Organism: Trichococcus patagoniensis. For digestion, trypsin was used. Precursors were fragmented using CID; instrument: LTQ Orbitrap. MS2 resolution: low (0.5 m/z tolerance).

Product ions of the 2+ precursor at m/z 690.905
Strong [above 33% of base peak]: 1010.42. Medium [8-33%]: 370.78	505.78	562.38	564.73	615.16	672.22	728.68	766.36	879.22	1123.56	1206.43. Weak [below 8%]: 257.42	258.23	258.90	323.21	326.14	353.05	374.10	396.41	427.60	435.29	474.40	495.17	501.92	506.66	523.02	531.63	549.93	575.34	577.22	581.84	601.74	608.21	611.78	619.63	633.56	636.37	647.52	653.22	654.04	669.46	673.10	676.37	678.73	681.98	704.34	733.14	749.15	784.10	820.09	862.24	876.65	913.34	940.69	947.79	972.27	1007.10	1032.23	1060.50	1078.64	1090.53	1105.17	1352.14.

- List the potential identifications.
  SAVLPANIIQAQR (confidence 0.99)

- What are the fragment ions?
  * 353.05 = b4-H2O
* 370.78 = b4
* 374.10 = y3
* 501.92 = y4
* 505.78 = y9²⁺
* 562.38 = y10²⁺
* 615.16 = y5
* 653.22 = b7
* 654.04 = b7 13C
* 749.15 = b8-NH3
* 766.36 = b8
* 862.24 = b9-NH3
* 879.22 = b9
* 913.34 = y8
* 1010.42 = y9
* 1078.64 = b11
* 1123.56 = y10
* 1206.43 = b12